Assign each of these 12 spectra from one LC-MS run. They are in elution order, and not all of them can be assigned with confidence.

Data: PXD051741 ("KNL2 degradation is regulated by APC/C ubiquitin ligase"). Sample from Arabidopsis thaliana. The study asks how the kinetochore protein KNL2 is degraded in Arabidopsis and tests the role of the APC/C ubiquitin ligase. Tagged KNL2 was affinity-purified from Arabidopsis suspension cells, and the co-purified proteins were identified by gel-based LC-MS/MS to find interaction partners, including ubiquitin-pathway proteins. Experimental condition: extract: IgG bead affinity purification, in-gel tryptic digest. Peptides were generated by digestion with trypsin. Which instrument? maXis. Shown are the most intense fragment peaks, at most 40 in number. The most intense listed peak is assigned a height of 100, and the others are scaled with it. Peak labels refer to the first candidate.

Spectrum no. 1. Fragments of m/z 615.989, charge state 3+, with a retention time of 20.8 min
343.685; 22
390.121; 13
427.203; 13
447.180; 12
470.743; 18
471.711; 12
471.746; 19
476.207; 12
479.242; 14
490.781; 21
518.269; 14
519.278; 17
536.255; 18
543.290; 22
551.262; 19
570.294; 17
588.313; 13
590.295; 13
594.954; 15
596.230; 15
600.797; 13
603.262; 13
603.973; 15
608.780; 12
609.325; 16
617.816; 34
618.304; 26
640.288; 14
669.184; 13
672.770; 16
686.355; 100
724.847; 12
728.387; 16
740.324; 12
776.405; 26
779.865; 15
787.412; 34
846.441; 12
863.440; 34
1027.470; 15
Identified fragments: [(518.269, "y4"), (686.355, "y6 +PA"), (343.685, "y6++"), (787.412, "y7 +T"), (776.405, "b7"), (863.440, "b8 +S"), (471.746, "b9-H2O++")]
Ranking:
  NRVPPPDSPVTPATQNR	very likely

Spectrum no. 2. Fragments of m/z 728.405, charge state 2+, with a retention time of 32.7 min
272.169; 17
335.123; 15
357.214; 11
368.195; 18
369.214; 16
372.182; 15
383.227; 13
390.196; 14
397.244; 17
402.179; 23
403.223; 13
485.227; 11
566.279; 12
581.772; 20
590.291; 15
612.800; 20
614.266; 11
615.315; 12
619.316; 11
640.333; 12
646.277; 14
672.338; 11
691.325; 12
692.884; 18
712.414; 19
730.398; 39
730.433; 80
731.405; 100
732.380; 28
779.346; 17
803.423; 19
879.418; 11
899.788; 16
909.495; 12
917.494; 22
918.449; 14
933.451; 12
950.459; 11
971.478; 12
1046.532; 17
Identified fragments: [(917.494, "y8"), (1046.532, "y9 +E"), (692.884, "y12++ +PLK"), (909.495, "b8")]
Ranking:
  APLKEEIQSLAEK	very likely

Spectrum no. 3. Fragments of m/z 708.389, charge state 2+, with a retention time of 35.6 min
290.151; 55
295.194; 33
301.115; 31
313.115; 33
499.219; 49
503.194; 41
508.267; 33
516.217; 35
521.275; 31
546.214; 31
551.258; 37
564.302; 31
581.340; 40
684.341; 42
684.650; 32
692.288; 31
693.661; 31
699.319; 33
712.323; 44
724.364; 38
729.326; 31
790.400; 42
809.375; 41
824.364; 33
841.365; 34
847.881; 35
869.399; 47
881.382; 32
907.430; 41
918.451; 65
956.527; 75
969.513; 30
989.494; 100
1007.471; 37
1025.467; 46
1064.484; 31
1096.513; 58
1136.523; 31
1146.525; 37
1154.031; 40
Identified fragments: [(918.451, "y9"), (989.494, "y10 +A")]
Ranking:
  LLSIASGSENPSLK	toss-up

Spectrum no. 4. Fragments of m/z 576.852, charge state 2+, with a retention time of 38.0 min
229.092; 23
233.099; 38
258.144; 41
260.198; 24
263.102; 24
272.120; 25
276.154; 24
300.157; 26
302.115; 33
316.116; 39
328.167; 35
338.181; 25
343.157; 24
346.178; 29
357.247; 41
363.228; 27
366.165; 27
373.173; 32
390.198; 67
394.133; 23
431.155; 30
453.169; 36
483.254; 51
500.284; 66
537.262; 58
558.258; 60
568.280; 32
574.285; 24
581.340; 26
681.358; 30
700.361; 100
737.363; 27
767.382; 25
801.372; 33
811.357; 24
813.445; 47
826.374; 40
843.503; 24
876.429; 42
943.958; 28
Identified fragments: [(260.198, "y2 +LK"), (568.280, "b5"), (681.358, "b6 +L")]
Ranking:
  STELHLLVLK	very likely

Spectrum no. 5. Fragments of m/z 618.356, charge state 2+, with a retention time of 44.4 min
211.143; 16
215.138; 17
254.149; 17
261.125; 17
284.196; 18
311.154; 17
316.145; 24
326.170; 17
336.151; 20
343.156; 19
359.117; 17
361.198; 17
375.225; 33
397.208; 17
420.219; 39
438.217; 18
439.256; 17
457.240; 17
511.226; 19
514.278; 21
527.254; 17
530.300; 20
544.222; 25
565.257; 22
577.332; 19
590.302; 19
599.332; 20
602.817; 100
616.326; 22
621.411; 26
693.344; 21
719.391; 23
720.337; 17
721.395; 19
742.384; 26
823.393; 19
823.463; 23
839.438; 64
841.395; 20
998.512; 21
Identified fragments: [(530.300, "y4"), (742.384, "y6 +PD"), (839.438, "y7 +P"), (420.219, "y7++"), (284.196, "b3 +LLG")]
Ranking:
  LLGLPPDIQNR	very likely

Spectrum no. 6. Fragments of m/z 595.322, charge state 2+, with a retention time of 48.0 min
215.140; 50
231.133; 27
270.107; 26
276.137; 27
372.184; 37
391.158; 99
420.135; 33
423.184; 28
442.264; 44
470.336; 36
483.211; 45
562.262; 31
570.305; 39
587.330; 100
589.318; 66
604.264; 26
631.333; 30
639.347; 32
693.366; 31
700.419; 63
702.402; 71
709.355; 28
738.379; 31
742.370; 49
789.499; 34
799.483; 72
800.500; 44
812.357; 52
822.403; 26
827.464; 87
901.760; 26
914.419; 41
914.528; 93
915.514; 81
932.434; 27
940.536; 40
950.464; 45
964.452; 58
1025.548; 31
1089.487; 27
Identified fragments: [(587.330, "y5"), (700.419, "y6 +L"), (799.483, "y7 +V"), (914.528, "y8 +D"), (276.137, "b2 +FQ"), (391.158, "b3 +D"), (570.305, "y5-NH3"), (1025.548, "y9-NH3")]
Ranking:
  FQDVLPAMIR	very likely

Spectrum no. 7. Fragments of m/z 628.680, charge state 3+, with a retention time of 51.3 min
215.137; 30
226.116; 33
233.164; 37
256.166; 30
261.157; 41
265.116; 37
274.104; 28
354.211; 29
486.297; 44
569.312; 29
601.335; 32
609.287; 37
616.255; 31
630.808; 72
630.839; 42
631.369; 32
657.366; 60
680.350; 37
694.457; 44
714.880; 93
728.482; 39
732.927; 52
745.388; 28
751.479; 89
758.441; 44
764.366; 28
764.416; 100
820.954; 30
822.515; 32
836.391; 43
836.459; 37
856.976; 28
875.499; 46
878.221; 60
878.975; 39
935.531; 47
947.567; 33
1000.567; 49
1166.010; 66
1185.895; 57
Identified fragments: [(486.297, "y4"), (657.366, "y11++"), (714.880, "y12++ +D"), (764.416, "y13++ +V"), (820.954, "y14++ +I"), (226.116, "b3-H2O")]
Ranking:
  ATAIVDELENTIKPIEK	very likely

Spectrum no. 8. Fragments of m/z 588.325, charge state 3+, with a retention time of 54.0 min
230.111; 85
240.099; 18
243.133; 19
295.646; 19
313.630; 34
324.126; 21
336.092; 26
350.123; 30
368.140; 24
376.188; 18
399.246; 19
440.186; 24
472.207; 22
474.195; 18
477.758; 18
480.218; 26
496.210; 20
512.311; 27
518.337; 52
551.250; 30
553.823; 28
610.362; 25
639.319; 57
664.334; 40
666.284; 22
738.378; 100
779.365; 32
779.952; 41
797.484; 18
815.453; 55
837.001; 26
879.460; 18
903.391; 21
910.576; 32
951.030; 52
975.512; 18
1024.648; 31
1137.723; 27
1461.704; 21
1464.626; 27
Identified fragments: [(815.453, "y7"), (639.319, "b5"), (738.378, "b6 +V"), (553.823, "y10-H2O++")]
Ranking:
  KFESFVPIPDTLLEK	toss-up

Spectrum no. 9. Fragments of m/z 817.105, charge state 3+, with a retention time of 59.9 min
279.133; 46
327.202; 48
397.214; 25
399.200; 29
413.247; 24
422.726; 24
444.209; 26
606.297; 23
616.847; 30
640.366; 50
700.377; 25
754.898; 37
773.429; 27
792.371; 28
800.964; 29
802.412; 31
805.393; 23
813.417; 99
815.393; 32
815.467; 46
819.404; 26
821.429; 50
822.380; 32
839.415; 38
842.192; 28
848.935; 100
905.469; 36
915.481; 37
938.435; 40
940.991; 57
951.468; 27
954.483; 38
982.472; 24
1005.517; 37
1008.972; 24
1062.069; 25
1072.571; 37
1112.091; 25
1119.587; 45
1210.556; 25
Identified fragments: [(813.417, "y15++"), (848.935, "y16++ +A"), (905.469, "y17++ +L"), (940.991, "y18++ +A"), (1005.517, "y19++ +E"), (1062.069, "y20++ +L"), (327.202, "b3 +INV"), (640.366, "b6 +LEA")]
Ranking:
  INVLEALASGTGVEHEIATQQLR	very likely

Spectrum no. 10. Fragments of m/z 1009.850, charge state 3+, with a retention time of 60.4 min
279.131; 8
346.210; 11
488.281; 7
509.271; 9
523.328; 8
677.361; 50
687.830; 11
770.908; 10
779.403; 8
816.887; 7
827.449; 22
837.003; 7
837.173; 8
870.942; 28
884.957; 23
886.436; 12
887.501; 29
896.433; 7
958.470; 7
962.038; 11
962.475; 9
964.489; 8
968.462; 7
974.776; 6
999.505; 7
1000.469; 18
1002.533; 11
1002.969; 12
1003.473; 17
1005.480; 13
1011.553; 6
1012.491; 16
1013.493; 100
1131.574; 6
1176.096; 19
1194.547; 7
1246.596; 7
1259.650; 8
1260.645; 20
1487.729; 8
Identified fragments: [(346.210, "y3 +AQK"), (509.271, "y4 +Y"), (677.361, "y6 +PA"), (887.501, "y8 +PI"), (1002.533, "y9 +D"), (1131.574, "y10 +E"), (1246.596, "y11 +D"), (687.830, "y12++ +Q"), (1487.729, "y13 +I"), (884.957, "y16++ +PAL"), (886.436, "b8"), (1259.650, "b11 +PLY"), (770.908, "b14++ +PAL"), (827.449, "b15++ +I"), (1176.096, "b21++")]
Ranking:
  SISNSHFLPLYPALIQDEDPIPAYAQK	very likely

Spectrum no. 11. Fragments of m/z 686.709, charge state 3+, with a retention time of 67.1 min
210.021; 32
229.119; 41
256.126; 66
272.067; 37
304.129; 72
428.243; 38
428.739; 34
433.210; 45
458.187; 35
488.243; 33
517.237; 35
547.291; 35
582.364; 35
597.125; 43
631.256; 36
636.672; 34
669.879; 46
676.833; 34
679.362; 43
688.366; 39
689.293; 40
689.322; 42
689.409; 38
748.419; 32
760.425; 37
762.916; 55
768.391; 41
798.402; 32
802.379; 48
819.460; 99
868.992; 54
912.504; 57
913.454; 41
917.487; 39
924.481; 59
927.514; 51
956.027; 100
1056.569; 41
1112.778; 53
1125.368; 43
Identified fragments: [(927.514, "y8"), (1056.569, "y9 +E"), (762.916, "y14++"), (819.460, "y15++ +I"), (868.992, "y16++ +V"), (912.504, "y17++ +S"), (956.027, "y18++ +S"), (304.129, "b3-H2O")]
Ranking:
  FSSVINAGILEHFLNAAVR	very likely

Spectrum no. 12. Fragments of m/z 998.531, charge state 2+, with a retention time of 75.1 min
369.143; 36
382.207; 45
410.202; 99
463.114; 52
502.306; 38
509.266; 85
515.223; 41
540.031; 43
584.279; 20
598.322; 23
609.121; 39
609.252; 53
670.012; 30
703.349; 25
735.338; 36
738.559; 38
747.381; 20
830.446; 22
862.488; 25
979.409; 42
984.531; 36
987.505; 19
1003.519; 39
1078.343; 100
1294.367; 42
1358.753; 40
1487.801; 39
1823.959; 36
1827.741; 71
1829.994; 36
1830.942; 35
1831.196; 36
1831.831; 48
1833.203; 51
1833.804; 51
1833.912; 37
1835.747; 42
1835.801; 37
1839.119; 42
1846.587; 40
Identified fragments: [(862.488, "y8"), (1358.753, "y13"), (1487.801, "y14 +E"), (410.202, "b4"), (509.266, "b5 +V"), (382.207, "a4")]
Ranking:
  [-17.0265]-QANLVESPAQLLLETASTK	toss-up